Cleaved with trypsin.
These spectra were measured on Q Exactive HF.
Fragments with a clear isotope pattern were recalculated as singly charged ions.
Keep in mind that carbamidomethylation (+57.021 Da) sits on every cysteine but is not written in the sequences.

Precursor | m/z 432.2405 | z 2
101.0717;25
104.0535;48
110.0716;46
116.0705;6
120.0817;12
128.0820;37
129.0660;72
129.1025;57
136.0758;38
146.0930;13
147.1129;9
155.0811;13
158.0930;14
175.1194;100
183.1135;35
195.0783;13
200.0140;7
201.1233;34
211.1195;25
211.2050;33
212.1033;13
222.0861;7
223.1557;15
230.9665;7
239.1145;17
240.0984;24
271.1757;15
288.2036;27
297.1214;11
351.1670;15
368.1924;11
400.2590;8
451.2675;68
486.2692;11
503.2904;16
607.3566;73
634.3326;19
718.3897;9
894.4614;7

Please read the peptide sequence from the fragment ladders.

Neutral precursor mass: 862.466 Da, from m/z 432.2405 at charge 2+.

y series from the C-terminal end, starting value H2O + H+ (19.018):
y1 175.1194: +156.1016 = R
y2 288.2036: +113.0842 = L/I
y3 451.2675: +163.0639 = Y
y? 607.3566: +156.0891 = a gap, perhaps R, or G + V
Delta mass, final y ion to intact peptide (MH+): 256.12 = a mass that would fit Q + Q

Putting the steps together: [256.12 Da][156.0891 Da]YLR. This is not a full sequence. Each L may be isoleucine.

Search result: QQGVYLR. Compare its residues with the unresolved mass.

The gap of 256.12 is QQ, calculated 256.117.
The gap of 156.0891 is GV, calculated 156.090.
Peptide mass: 862.466 Da (calculated).

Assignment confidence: probable
Marked peaks: y1+ +R 175.1194, y2+ +L 288.2036, y3+ +Y 451.2675, y5+ +GV 607.3566, y1-NH3+ 158.0930, y2-NH3+ 271.1757, y6-NH3+ 718.3897, b2-H2O+ 239.1145, b2-NH3+ 240.0984, b3-NH3+ 297.1214, a1+ 101.0717, immonium Y 136.0758